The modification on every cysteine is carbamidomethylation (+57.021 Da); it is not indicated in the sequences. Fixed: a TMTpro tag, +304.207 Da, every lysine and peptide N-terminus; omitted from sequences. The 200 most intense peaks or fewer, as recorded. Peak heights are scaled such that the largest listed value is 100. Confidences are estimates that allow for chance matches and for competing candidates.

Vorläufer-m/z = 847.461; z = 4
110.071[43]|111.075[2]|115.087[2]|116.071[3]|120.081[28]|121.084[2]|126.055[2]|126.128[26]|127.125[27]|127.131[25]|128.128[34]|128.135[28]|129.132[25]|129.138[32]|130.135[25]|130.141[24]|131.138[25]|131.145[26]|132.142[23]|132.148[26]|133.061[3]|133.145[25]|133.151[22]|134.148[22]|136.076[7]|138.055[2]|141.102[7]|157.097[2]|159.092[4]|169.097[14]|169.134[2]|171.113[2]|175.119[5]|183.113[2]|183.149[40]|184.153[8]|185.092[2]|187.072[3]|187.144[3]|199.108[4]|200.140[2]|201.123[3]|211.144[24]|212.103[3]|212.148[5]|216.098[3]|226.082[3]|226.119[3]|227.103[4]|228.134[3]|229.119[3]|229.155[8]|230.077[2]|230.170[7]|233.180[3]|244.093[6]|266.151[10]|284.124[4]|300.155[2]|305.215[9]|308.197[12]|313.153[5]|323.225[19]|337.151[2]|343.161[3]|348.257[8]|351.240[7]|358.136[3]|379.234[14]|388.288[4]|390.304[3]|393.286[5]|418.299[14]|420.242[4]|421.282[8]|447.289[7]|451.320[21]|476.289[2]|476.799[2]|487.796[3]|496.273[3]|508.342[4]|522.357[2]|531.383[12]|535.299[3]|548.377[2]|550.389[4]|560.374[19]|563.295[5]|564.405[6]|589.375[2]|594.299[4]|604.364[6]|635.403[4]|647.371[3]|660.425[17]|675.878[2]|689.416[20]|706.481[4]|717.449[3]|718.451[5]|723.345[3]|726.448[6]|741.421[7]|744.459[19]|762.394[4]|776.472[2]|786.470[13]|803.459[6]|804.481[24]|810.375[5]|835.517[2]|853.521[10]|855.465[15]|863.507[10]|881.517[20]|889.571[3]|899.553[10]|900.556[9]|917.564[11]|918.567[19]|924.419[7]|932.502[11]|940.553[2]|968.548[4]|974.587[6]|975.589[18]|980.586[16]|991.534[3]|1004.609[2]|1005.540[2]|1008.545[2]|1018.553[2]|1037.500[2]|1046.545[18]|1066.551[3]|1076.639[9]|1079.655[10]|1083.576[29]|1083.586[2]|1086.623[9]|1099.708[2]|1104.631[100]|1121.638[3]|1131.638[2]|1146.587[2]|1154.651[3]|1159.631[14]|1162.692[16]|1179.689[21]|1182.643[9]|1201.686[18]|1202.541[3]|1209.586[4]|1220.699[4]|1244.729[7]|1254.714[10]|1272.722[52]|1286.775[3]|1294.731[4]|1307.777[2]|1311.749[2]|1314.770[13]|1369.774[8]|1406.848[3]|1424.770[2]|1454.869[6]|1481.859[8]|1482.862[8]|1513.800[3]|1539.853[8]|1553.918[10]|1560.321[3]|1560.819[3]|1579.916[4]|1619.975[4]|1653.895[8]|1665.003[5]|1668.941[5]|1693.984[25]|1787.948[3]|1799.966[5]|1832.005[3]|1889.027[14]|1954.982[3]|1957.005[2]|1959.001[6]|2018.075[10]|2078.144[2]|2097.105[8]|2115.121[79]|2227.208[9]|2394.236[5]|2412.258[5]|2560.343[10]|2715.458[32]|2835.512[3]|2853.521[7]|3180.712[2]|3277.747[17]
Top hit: N[+0.9840]GIVNENIIPEGYDFVFRPISANAK
P(correct): 98%
Mods: deamidation on N1
Theoretical neutral mass: 3385.8167 Da
Explained intensity: 39%
Backbone bonds with an ion: 17 of 24
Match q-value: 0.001
Stretches of unproven order: G2-V4, F17-R18, P19-N23
Matched peaks: 451.32 [y1 +K]; 522.36 [y2 +A]; 1004.61 [y7]; 1307.78 [y9 +FR]; 1406.85 [y10 +V]; 1553.92 [y11 +F]; 1668.94 [y12 +D]; 1832.01 [y13 +Y]; 1889.03 [y14 +G]; 2018.08 [y15 +E]; 2115.12 [y16 +P]; 420.24 [b1 +N[+0.9840]]; 689.42 [b4 +GIV]; 803.46 [b5 +N]; 932.50 [b6 +E]; 1046.55 [b7 +N]; 1159.63 [b8 +I]; 1272.72 [b9 +I]; 1369.77 [b10 +P]; 2097.11 [y16-H2O]; 1254.71 [b9-H2O]; 1018.55 [a7]; 1131.64 [a8]; 284.12 [internal PEG]; 343.16 [internal VNE]; 358.14 [internal NEN]; 120.08 [immonium F]; 136.08 [immonium Y]; 305.22 [cleaved tag]; 126.13 [reporter ion]; 127.13 [reporter ion]; 127.13 [reporter ion]; 128.13 [reporter ion]; 128.14 [reporter ion]; 129.13 [reporter ion]; 129.14 [reporter ion]; 130.14 [reporter ion]; 130.14 [reporter ion]; 131.14 [reporter ion]; 131.15 [reporter ion]; 132.14 [reporter ion]; 132.15 [reporter ion]; 133.15 [reporter ion]; 133.15 [reporter ion]; 134.15 [reporter ion]; 121.08 [immonium F iso1]

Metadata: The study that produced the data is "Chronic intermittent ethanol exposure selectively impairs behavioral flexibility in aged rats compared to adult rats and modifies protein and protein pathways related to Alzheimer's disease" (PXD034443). The sample originates from Rattus norvegicus. Peptides were produced with trypsin as the protease. MS used: Q Exactive HF.